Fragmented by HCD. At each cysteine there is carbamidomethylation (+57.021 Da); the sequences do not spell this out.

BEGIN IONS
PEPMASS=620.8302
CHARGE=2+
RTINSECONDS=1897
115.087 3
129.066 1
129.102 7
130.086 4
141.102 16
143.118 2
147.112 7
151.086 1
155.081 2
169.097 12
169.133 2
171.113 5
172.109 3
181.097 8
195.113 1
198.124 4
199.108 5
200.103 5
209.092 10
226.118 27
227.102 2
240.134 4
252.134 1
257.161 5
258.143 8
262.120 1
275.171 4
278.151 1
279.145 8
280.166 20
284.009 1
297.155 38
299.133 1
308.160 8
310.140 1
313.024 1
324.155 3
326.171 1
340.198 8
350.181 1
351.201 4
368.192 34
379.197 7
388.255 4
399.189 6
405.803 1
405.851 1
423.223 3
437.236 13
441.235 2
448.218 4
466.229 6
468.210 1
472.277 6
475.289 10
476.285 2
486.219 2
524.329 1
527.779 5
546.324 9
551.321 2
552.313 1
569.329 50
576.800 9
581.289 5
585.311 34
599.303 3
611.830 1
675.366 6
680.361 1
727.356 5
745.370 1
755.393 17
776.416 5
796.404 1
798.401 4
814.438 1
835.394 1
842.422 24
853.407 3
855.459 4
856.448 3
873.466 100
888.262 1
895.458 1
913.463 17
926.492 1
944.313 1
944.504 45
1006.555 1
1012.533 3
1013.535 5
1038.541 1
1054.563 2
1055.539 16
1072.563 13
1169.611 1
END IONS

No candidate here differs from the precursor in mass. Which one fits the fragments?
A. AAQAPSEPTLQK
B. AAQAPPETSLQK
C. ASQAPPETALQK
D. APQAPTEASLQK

D

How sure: secure
Interpreted peaks:
129.10 → y1-H2O
130.09 → y1-NH3
141.10 → a2
147.11 → y1
151.09 → b2-H2O
169.10 → b2
171.11 → PT-CO internal
172.11 → QA-CO internal
181.10 → PT-H2O internal
198.12 → PQ-CO internal
199.11 → PT internal
200.10 → QA internal
226.12 → PQ internal
257.16 → y2-H2O
258.14 → y2-NH3
275.17 → y2
279.15 → b3-H2O
297.16 → b3
340.20 → a4
350.18 → b4-H2O
368.19 → b4
388.26 → y3
399.19 → APTE internal
437.24 → y8 2+
448.22 → b5-NH3
475.29 → y4
486.22 → PTEAS internal
527.78 → y10-H2O 2+
546.32 → y5
576.80 → y11-NH3 2+
585.31 → y11 2+
599.30 → PTEASL internal
611.83 → prec-H2O 2+
675.37 → y6
776.42 → y7
835.39 → b9-H2O
853.41 → b9
855.46 → y8-H2O
856.45 → y8-NH3
873.47 → y8
926.49 → y9-H2O
944.50 → y9
1055.54 → y10-NH3
1072.56 → y10
1169.61 → y11